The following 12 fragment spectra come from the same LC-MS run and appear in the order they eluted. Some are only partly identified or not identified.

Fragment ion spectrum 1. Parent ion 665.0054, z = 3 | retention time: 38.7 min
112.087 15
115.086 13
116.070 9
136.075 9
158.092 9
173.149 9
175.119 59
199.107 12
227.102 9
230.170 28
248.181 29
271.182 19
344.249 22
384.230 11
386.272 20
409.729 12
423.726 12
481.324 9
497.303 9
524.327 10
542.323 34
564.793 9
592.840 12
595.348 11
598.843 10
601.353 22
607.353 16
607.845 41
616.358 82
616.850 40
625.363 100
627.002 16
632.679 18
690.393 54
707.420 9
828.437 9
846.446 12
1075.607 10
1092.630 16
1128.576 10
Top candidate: [TMT6plex]-RQAC[Carbamidomethyl]TAQT[Phospho]PEPLRR
Posterior probability: 0.90
PTMs: a TMT 6/10/11-plex tag on the N-terminus, carbamidomethylation on C4 and phosphorylation on T8; Formula: C76[13C]4H139N27[15N]O27PS; Source protein: Ras GTPase-activating-like protein IQGAP3 (IQGAP3, Q86VI3); Precursor neutral mass: 1991.994 Da
Marked peaks:
112.087 15 imm R-NH3
115.086 13 n/a
116.070 9 n/a
136.075 9 n/a
158.092 9 y1-NH3
173.149 9 n/a
175.119 59 y1
199.107 12 n/a
227.102 9 n/a
230.170 28 tag ion
248.181 29 n/a
271.182 19 y4++
344.249 22 n/a
384.230 11 y6++
386.272 20 b1
409.729 12 n/a
423.726 12 b5++
481.324 9 n/a
497.303 9 b2-NH3
524.327 10 y4-NH3
542.323 34 n/a
564.793 9 b8-H3PO4++
592.840 12 n/a
595.348 11 n/a
598.843 10 n/a
601.353 22 n/a
607.353 16 n/a
607.845 41 n/a
616.358 82 n/a
616.850 40 n/a
625.363 100 n/a
627.002 16 n/a
632.679 18 n/a
690.393 54 n/a
707.420 9 n/a
828.437 9 b5-H2O
846.446 12 b5
1075.607 10 n/a
1092.630 16 n/a
1128.576 10 b8-H3PO4

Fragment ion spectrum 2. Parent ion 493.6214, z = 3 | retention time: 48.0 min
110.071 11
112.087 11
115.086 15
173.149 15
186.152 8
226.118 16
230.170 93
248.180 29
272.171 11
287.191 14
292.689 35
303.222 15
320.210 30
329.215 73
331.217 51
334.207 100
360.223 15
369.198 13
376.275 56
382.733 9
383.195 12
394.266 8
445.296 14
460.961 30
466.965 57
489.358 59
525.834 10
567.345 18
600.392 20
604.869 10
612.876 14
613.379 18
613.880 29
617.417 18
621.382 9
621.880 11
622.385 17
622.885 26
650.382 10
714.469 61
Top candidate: [TMT6plex]-TPRT[Phospho]PQLK[TMT6plex]
Posterior probability: 0.99
PTMs: a TMT 6/10/11-plex tag on the N-terminus, phosphorylation on T4 and a TMT 6/10/11-plex tag on K8; Formula: C57[13C]8H114N15[15N]2O19P; Source protein: La-related protein 1 (LARP1, Q6PKG0); Precursor neutral mass: 1477.842 Da
Marked peaks:
110.071 11 n/a
112.087 11 imm R-NH3
115.086 15 n/a
173.149 15 n/a
186.152 8 n/a
226.118 16 internal-PQ
230.170 93 tag ion
248.180 29 n/a
272.171 11 n/a
287.191 14 n/a
292.689 35 b3++
303.222 15 a1
320.210 30 n/a
329.215 73 n/a
331.217 51 b1
334.207 100 b4-H3PO4++
360.223 15 n/a
369.198 13 n/a
376.275 56 y1
382.733 9 b5-H3PO4++
383.195 12 b4++
394.266 8 n/a
445.296 14 n/a
460.961 30 parent-H3PO4+++
466.965 57 n/a
489.358 59 y2
525.834 10 y7-H3PO4++
567.345 18 b3-NH3
600.392 20 y3-NH3
604.869 10 n/a
612.876 14 n/a
613.379 18 n/a
613.880 29 n/a
617.417 18 y3
621.382 9 n/a
621.880 11 n/a
622.385 17 n/a
622.885 26 n/a
650.382 10 n/a
714.469 61 y4

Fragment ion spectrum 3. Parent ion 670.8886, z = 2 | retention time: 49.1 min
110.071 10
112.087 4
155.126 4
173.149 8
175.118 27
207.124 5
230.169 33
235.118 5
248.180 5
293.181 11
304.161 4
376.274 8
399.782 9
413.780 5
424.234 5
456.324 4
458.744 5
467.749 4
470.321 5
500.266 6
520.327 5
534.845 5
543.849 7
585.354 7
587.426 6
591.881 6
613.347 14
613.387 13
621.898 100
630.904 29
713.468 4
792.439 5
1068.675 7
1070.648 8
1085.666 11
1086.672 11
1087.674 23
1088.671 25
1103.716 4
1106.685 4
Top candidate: [TMT6plex]-K[TMT6plex]GS[Phospho]LIER
Posterior probability: 0.99
PTMs: a TMT 6/10/11-plex tag on the N-terminus, a TMT 6/10/11-plex tag on K1 and phosphorylation on S3; Formula: C50[13C]8H104N13[15N]2O18P; Source protein: Ubiquitin carboxyl-terminal hydrolase 54 (USP54, Q70EL1); Precursor neutral mass: 1339.763 Da
Marked peaks:
110.071 10 n/a
112.087 4 imm R-NH3
155.126 4 n/a
173.149 8 n/a
175.118 27 y1
207.124 5 n/a
230.169 33 tag ion
235.118 5 n/a
248.180 5 n/a
293.181 11 n/a
304.161 4 y2
376.274 8 n/a
399.782 9 n/a
413.780 5 b4-H3PO4++
424.234 5 n/a
456.324 4 n/a
458.744 5 n/a
467.749 4 n/a
470.321 5 b5-H3PO4++
500.266 6 n/a
520.327 5 n/a
534.845 5 b6-H3PO4++
543.849 7 n/a
585.354 7 n/a
587.426 6 b1
591.881 6 n/a
613.347 14 n/a
613.387 13 n/a
621.898 100 parent-H3PO4++
630.904 29 n/a
713.468 4 b3-H3PO4
792.439 5 n/a
1068.675 7 b6-H3PO4
1070.648 8 n/a
1085.666 11 n/a
1086.672 11 n/a
1087.674 23 n/a
1088.671 25 n/a
1103.716 4 n/a
1106.685 4 n/a

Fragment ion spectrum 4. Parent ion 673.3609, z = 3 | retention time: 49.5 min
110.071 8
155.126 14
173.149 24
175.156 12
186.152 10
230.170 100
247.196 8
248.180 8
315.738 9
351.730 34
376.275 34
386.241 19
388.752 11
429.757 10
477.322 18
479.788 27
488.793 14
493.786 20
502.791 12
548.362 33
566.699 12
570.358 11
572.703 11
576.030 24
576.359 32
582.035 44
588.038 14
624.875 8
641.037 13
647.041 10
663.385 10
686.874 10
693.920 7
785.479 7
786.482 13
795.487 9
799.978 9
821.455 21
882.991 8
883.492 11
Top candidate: [TMT6plex]-K[TMT6plex]DS[Phospho]SQLGTDATK[TMT6plex]
Posterior probability: 0.85
Close rivals: [TMT6plex]-K[TMT6plex]DSS[Phospho]QLGTDATK[TMT6plex] (0.10)
The site of the modification is ambiguous.
PTMs: a TMT 6/10/11-plex tag on the N-terminus, a TMT 6/10/11-plex tag on K1, phosphorylation on S3 and a TMT 6/10/11-plex tag on K12; Formula: C74[13C]12H148N18[15N]3O31P; Source protein: Band 4.1-like protein 2 (EPB41L2, O43491); Precursor neutral mass: 2017.061 Da
Marked peaks (first sequence):
110.071 8 n/a
155.126 14 n/a
173.149 24 n/a
175.156 12 n/a
186.152 10 n/a
230.170 100 tag ion
247.196 8 n/a
248.180 8 n/a
315.738 9 n/a
351.730 34 b2++
376.275 34 y1
386.241 19 b3-H3PO4++
388.752 11 n/a
429.757 10 b4-H3PO4++
477.322 18 y2
479.788 27 n/a
488.793 14 n/a
493.786 20 b5-H3PO4++
502.791 12 n/a
548.362 33 y3
566.699 12 n/a
570.358 11 n/a
572.703 11 n/a
576.030 24 n/a
576.359 32 n/a
582.035 44 n/a
588.038 14 n/a
624.875 8 n/a
641.037 13 n/a
647.041 10 n/a
663.385 10 y4
686.874 10 b9-H3PO4++
693.920 7 n/a
785.479 7 n/a
786.482 13 n/a
795.487 9 n/a
799.978 9 n/a
821.455 21 y6
882.991 8 n/a
883.492 11 n/a

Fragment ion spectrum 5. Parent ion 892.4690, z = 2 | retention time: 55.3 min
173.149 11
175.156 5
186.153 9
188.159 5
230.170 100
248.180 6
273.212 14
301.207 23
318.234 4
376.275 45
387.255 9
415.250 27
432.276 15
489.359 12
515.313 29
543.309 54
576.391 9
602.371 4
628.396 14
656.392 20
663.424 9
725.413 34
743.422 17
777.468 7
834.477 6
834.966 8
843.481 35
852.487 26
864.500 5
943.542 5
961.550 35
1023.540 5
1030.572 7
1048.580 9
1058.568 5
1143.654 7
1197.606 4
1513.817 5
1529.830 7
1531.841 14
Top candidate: [TMT6plex]-ANQIS[Phospho]PSNSSLK[TMT6plex]
Posterior probability: 0.98
PTMs: a TMT 6/10/11-plex tag on the N-terminus, phosphorylation on S5 and a TMT 6/10/11-plex tag on K12; Formula: C67[13C]8H129N18[15N]2O27P; Source protein: B-cell CLL/lymphoma 9-like protein (BCL9L, Q86UU0); Precursor neutral mass: 1782.923 Da
Marked peaks:
173.149 11 n/a
175.156 5 n/a
186.153 9 n/a
188.159 5 n/a
230.170 100 tag ion
248.180 6 n/a
273.212 14 a1
301.207 23 b1
318.234 4 n/a
376.275 45 y1
387.255 9 a2
415.250 27 b2
432.276 15 n/a
489.359 12 y2
515.313 29 a3
543.309 54 b3
576.391 9 y3
602.371 4 n/a
628.396 14 a4
656.392 20 b4
663.424 9 y4
725.413 34 b5-H3PO4
743.422 17 n/a
777.468 7 y5
834.477 6 n/a
834.966 8 n/a
843.481 35 parent-H3PO4++
852.487 26 n/a
864.500 5 y6
943.542 5 y7-H2O
961.550 35 y7
1023.540 5 b8-H3PO4
1030.572 7 y8-H3PO4
1048.580 9 n/a
1058.568 5 n/a
1143.654 7 y9-H3PO4
1197.606 4 b10-H3PO4
1513.817 5 n/a
1529.830 7 n/a
1531.841 14 n/a

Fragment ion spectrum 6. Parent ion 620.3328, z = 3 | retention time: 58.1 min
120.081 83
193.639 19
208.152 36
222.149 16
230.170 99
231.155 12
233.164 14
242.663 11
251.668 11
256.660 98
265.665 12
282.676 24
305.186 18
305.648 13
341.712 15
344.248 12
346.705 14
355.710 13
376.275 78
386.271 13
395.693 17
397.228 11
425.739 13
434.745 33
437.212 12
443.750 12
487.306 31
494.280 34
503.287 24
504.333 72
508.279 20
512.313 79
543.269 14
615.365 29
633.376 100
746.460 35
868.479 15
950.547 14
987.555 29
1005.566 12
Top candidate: [TMT6plex]-RGS[Phospho]PTTGFIEQK[TMT6plex]
Posterior probability: 0.99
PTMs: a TMT 6/10/11-plex tag on the N-terminus, phosphorylation on S3 and a TMT 6/10/11-plex tag on K12; Formula: C73[13C]8H134N19[15N]2O26P; Source protein: Protein FAM83H (FAM83H, Q6ZRV2); Precursor neutral mass: 1857.977 Da
Marked peaks:
120.081 83 imm F
193.639 19 b1++
208.152 36 n/a
222.149 16 b2++
230.170 99 tag ion
231.155 12 n/a
233.164 14 n/a
242.663 11 n/a
251.668 11 n/a
256.660 98 b3-H3PO4++
265.665 12 n/a
282.676 24 n/a
305.186 18 b4-H3PO4++
305.648 13 b3++
341.712 15 n/a
344.248 12 n/a
346.705 14 n/a
355.710 13 b5-H3PO4++
376.275 78 y1
386.271 13 b1
395.693 17 b5-H2O++
397.228 11 n/a
425.739 13 n/a
434.745 33 b7-H3PO4++
437.212 12 n/a
443.750 12 n/a
487.306 31 y2-NH3
494.280 34 n/a
503.287 24 n/a
504.333 72 y2
508.279 20 b8-H3PO4++
512.313 79 b3-H3PO4
543.269 14 n/a
615.365 29 y3-H2O
633.376 100 y3
746.460 35 y4
868.479 15 b7-H3PO4
950.547 14 y6
987.555 29 n/a
1005.566 12 n/a

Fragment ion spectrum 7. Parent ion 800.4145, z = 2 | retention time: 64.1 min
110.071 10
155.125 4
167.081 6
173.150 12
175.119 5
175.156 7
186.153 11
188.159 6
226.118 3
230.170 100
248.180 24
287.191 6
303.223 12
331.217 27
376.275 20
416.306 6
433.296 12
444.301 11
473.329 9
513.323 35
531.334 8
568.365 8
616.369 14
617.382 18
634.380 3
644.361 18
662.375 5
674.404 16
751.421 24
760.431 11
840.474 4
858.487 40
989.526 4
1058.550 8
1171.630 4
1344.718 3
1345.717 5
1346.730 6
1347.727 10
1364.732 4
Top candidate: [TMT6plex]-TLS[Phospho]MPSGPSGK[TMT6plex]
Posterior probability: 0.98
PTMs: a TMT 6/10/11-plex tag on the N-terminus, phosphorylation on S3 and a TMT 6/10/11-plex tag on K11; Formula: C60[13C]8H117N14[15N]2O23PS; Source protein: Guanine nucleotide exchange factor subunit RIC1 (RIC1, Q4ADV7); Precursor neutral mass: 1598.814 Da
Marked peaks:
110.071 10 n/a
155.125 4 n/a
167.081 6 n/a
173.150 12 n/a
175.119 5 n/a
175.156 7 n/a
186.153 11 n/a
188.159 6 n/a
226.118 3 n/a
230.170 100 tag ion
248.180 24 n/a
287.191 6 n/a
303.223 12 a1
331.217 27 b1
376.275 20 y1
416.306 6 a2
433.296 12 y2
444.301 11 b2
473.329 9 n/a
513.323 35 b3-H3PO4
531.334 8 n/a
568.365 8 n/a
616.369 14 n/a
617.382 18 y4
634.380 3 n/a
644.361 18 b4-H3PO4
662.375 5 n/a
674.404 16 y5
751.421 24 parent-H3PO4++
760.431 11 n/a
840.474 4 y7-H2O
858.487 40 y7
989.526 4 y8
1058.550 8 y9-H3PO4
1171.630 4 y10-H3PO4
1344.718 3 n/a
1345.717 5 n/a
1346.730 6 n/a
1347.727 10 n/a
1364.732 4 n/a

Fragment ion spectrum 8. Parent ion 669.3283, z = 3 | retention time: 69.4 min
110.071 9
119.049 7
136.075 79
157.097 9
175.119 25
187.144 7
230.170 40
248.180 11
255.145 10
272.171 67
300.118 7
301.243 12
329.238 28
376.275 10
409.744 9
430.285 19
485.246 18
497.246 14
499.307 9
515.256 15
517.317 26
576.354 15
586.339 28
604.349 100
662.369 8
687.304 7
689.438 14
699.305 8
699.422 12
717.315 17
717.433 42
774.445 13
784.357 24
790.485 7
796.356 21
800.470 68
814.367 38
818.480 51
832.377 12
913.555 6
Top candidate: [TMT6plex]-VTSSITIYPSDSSS[Phospho]PR
Posterior probability: 0.70
Close rivals: [TMT6plex]-VTSSITIYPSDS[Phospho]SSPR (0.15); [TMT6plex]-VTSSITIYPSDSS[Phospho]SPR (0.10)
The site of the modification is ambiguous.
Source protein: Leucine zipper protein 1 (LUZP1, Q86V48); Precursor neutral mass: 2004.963 Da
Marked peaks (first sequence):
110.071 9 n/a
119.049 7 n/a
136.075 79 imm Y
157.097 9 n/a
175.119 25 y1
187.144 7 n/a
230.170 40 tag ion
248.180 11 n/a
255.145 10 y2-NH3
272.171 67 y2
300.118 7 internal-PSD
301.243 12 a1
329.238 28 b1
376.275 10 n/a
409.744 9 n/a
430.285 19 b2
485.246 18 n/a
497.246 14 n/a
499.307 9 b3-H2O
515.256 15 y5-H3PO4
517.317 26 b3
576.354 15 a4
586.339 28 b4-H2O
604.349 100 b4
662.369 8 n/a
687.304 7 n/a
689.438 14 a5
699.305 8 n/a
699.422 12 b5-H2O
717.315 17 y7-H3PO4
717.433 42 b5
774.445 13 n/a
784.357 24 n/a
790.485 7 a6
796.356 21 n/a
800.470 68 b6-H2O
814.367 38 y8-H3PO4
818.480 51 b6
832.377 12 n/a
913.555 6 b7-H2O

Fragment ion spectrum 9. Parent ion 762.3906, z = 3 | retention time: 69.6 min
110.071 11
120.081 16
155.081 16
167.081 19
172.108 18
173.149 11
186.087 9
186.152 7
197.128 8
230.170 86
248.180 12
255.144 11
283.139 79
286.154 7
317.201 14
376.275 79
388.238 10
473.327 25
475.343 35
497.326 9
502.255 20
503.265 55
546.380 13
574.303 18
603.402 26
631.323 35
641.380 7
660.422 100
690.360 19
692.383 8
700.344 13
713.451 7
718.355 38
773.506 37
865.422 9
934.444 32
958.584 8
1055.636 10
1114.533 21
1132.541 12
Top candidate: [TMT6plex]-SADAGSFS[Phospho]PTPGQIGGAVK[TMT6plex]
Posterior probability: 0.90
Close rivals: [TMT6plex]-SADAGSFSPT[Phospho]PGQIGGAVK[TMT6plex] (0.05)
The site of the modification is ambiguous.
PTMs: a TMT 6/10/11-plex tag on the N-terminus, phosphorylation on S8 and a TMT 6/10/11-plex tag on K19; Formula: C91[13C]8H160N23[15N]2O34P; Source protein: Phosphatidylinositol 4-phosphate 3-kinase C2 domain-containing subunit alpha (PIK3C2A, O00443); Precursor neutral mass: 2284.150 Da
Marked peaks (first sequence):
110.071 11 n/a
120.081 16 imm F
155.081 16 internal-PG
167.081 19 n/a
172.108 18 n/a
173.149 11 n/a
186.087 9 internal-GQ
186.152 7 n/a
197.128 8 n/a
230.170 86 tag ion
248.180 12 n/a
255.144 11 n/a
283.139 79 internal-PGQ
286.154 7 n/a
317.201 14 b1
376.275 79 y1
388.238 10 b2
473.327 25 n/a
475.343 35 y2
497.326 9 n/a
502.255 20 n/a
503.265 55 b3
546.380 13 y3
574.303 18 b4
603.402 26 y4
631.323 35 b5
641.380 7 n/a
660.422 100 y5
690.360 19 a6
692.383 8 n/a
700.344 13 b6-H2O
713.451 7 n/a
718.355 38 b6
773.506 37 y6
865.422 9 b7
934.444 32 b8-H3PO4
958.584 8 y8
1055.636 10 y9
1114.533 21 n/a
1132.541 12 b10-H3PO4

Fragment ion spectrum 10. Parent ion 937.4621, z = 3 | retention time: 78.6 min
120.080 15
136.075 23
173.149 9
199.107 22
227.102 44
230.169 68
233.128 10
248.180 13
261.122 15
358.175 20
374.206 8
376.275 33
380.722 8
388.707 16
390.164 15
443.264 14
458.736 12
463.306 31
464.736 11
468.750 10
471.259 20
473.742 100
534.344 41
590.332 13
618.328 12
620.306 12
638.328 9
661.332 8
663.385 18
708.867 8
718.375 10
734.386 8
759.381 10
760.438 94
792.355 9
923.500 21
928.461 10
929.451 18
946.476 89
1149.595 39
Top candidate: [TMT6plex]-SSSERST[Phospho]PPYLFPEYPEASK[TMT6plex]
Posterior probability: 0.85
Close rivals: [TMT6plex]-SSSERS[Phospho]TPPYLFPEYPEASK[TMT6plex] (0.15)
The site of the modification is ambiguous.
PTMs: a TMT 6/10/11-plex tag on the N-terminus, phosphorylation on T7 and a TMT 6/10/11-plex tag on K20; Formula: C118[13C]8H191N26[15N]2O42P; Source protein: MORC family CW-type zinc finger protein 4 (MORC4, Q8TE76); Precursor neutral mass: 2809.364 Da
Marked peaks (first sequence):
120.080 15 imm F
136.075 23 imm Y
173.149 9 n/a
199.107 22 internal-PE-CO
227.102 44 internal-PE
230.169 68 tag ion
233.128 10 internal-PY-CO
248.180 13 n/a
261.122 15 internal-PY
358.175 20 internal-PPY
374.206 8 internal-PYL
376.275 33 y1
380.722 8 y5++
388.707 16 b5++
390.164 15 internal-PEY
443.264 14 n/a
458.736 12 n/a
463.306 31 y2
464.736 11 n/a
468.750 10 n/a
471.259 20 internal-PPYL
473.742 100 b7-H3PO4++
534.344 41 y3
590.332 13 n/a
618.328 12 internal-PPYLF
620.306 12 b4
638.328 9 n/a
661.332 8 n/a
663.385 18 y4
708.867 8 b11-H3PO4++
718.375 10 n/a
734.386 8 n/a
759.381 10 b5-NH3
760.438 94 y5
792.355 9 n/a
923.500 21 y6
928.461 10 n/a
929.451 18 n/a
946.476 89 b7-H3PO4
1149.595 39 y8

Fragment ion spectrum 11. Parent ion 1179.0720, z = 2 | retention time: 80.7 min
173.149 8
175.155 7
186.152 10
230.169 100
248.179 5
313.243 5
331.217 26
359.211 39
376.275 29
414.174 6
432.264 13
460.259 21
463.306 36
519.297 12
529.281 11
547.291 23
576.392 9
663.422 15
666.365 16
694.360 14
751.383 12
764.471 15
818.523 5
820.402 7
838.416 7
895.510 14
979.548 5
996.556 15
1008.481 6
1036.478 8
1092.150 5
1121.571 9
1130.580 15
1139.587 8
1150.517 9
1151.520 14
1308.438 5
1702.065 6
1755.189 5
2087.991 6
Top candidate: [TMT6plex]-ETSFGSS[Phospho]ENITMTSLSK[TMT6plex]
Posterior probability: 0.95
Close rivals: [TMT6plex]-ETSFGS[Phospho]SENITMTSLSK[TMT6plex] (0.05)
The site of the modification is ambiguous.
PTMs: a TMT 6/10/11-plex tag on the N-terminus, phosphorylation on S7 and a TMT 6/10/11-plex tag on K17; Formula: C91[13C]8H164N21[15N]2O38PS; Source protein: Synergin gamma (SYNRG, Q9UMZ2); Precursor neutral mass: 2356.129 Da
Marked peaks (first sequence):
173.149 8 n/a
175.155 7 n/a
186.152 10 n/a
230.169 100 tag ion
248.179 5 n/a
313.243 5 n/a
331.217 26 a1
359.211 39 b1
376.275 29 y1
414.174 6 n/a
432.264 13 a2
460.259 21 b2
463.306 36 y2
519.297 12 a3
529.281 11 b3-H2O
547.291 23 b3
576.392 9 y3
663.422 15 y4
666.365 16 a4
694.360 14 b4
751.383 12 b5
764.471 15 y5
818.523 5 n/a
820.402 7 b6-H2O
838.416 7 b6
895.510 14 y6
979.548 5 n/a
996.556 15 y7
1008.481 6 n/a
1036.478 8 b8-H3PO4
1092.150 5 n/a
1121.571 9 n/a
1130.580 15 n/a
1139.587 8 n/a
1150.517 9 b9-H3PO4
1151.520 14 n/a
1308.438 5 n/a
1702.065 6 n/a
1755.189 5 n/a
2087.991 6 n/a

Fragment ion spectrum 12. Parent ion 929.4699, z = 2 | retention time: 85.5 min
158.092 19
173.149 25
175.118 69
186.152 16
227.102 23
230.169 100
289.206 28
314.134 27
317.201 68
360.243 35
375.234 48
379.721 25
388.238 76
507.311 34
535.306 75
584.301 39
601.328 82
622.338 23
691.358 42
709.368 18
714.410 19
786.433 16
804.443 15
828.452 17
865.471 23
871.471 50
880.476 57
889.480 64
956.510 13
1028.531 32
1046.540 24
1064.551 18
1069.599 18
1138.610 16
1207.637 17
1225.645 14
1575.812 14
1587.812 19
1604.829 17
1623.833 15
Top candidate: [TMT6plex]-SAFSS[Phospho]LQNIPESLR
Posterior probability: 0.99
PTMs: a TMT 6/10/11-plex tag on the N-terminus and phosphorylation on S5; Formula: C75[13C]4H130N20[15N]O28P; Source protein: Protein Shroom3 (SHROOM3, Q8TF72); Precursor neutral mass: 1856.925 Da
Marked peaks:
158.092 19 y1-NH3
173.149 25 n/a
175.118 69 y1
186.152 16 n/a
227.102 23 internal-PE
230.169 100 tag ion
289.206 28 a1
314.134 27 internal-PES
317.201 68 b1
360.243 35 a2
375.234 48 y3
379.721 25 n/a
388.238 76 b2
507.311 34 a3
535.306 75 b3
584.301 39 y5-NH3
601.328 82 y5
622.338 23 b4
691.358 42 b5-H3PO4
709.368 18 n/a
714.410 19 y6
786.433 16 n/a
804.443 15 b6-H3PO4
828.452 17 y7
865.471 23 n/a
871.471 50 n/a
880.476 57 parent-H3PO4++
889.480 64 n/a
956.510 13 y8
1028.531 32 n/a
1046.540 24 b8-H3PO4
1064.551 18 n/a
1069.599 18 y9
1138.610 16 y10-H3PO4
1207.637 17 n/a
1225.645 14 y11-H3PO4
1575.812 14 n/a
1587.812 19 n/a
1604.829 17 n/a
1623.833 15 n/a

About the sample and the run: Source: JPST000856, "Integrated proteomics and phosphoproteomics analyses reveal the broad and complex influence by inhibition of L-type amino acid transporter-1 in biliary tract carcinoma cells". The biological source of the sample is Homo sapiens. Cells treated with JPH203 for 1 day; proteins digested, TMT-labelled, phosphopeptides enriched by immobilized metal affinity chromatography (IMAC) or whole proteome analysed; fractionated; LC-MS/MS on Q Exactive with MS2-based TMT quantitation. The sample: strain: HuCCT1; material: biliary tract cancer cells; extract: IMAC phosphopeptide enrichment. Digested with trypsin. The mass spectrometer used for acquisition was Q Exactive.